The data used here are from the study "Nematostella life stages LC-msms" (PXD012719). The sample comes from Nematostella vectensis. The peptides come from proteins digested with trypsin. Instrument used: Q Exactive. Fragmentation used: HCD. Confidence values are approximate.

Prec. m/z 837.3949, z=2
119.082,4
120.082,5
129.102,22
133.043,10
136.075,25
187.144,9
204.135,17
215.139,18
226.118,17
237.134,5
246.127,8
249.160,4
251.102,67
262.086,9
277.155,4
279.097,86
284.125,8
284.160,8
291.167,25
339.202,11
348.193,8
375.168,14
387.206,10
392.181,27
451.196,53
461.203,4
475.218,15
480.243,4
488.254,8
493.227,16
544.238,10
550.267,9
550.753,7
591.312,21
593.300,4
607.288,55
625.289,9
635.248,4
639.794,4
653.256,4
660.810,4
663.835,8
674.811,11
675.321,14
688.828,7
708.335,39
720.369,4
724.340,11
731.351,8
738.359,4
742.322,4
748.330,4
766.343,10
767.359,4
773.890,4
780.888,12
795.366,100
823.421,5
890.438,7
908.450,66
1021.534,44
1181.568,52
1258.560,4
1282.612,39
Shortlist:
1) DYLTC(cam)LLSTGVC(cam)SGK (prob. 0.99)
PTMs: carbamidomethylation on C5 and carbamidomethylation on C12
Theoretical neutral mass: 1672.7800 Da
Precursor error: -2.9 ppm
Backbone bonds with an ion: 12 of 14
Source protein: WSC domain-containing protein (NEMVEDRAFT_v1g217904, A7SV14)
Protein positions: 273-287
Precursor neutral mass: 1672.775 Da
Order not fixed by the main ion series: D1-Y2, G14-K15
Peaks accounted for: {"129.102": "y1-H2O", "133.043": "Imm-C(cam)", "136.075": "Imm-Y", "187.144": "int LT-CO", "204.135": "y2", "215.139": "int LT", "249.160": "int YL-CO", "251.102": "a2", "262.086": "int TC(cam)", "277.155": "int YL", "279.097": "b2", "291.167": "y3", "375.168": "int LTC(cam)", "387.206": "int C(cam)LL", "392.181": "b3", "451.196": "y4", "475.218": "b4-H2O", "488.254": "int LTC(cam)L", "493.227": "b4", "550.267": "y5", "607.288": "y6", "635.248": "b5-H2O", "653.256": "b5", "708.335": "y7", "748.330": "b6-H2O", "766.343": "b6", "795.366": "y8", "890.438": "y9-H2O", "908.450": "y9", "1021.534": "y10", "1181.568": "y11", "1282.612": "y12"}